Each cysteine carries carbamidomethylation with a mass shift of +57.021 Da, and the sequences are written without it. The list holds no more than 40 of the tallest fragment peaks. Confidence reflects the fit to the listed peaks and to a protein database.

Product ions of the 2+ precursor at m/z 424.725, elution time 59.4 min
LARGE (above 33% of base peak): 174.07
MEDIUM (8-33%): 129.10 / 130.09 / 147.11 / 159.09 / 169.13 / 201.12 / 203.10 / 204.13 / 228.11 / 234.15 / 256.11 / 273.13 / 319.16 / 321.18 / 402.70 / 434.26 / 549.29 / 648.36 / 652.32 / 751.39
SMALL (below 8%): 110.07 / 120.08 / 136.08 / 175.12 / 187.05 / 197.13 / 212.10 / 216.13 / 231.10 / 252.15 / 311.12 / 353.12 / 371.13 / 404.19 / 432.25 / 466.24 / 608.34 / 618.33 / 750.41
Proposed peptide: PVWYAGR - 70%
Peak annotations: Imm-Y 136.08, Imm-W 159.09, a2 169.13, y1 175.12, b2 197.13, y4 466.24, y5 652.32, y6 751.39

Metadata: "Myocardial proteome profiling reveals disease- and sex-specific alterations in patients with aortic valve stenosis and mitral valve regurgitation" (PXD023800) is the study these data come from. Sample origin: Homo sapiens. Protease: trypsin. Fragment ions were generated by HCD.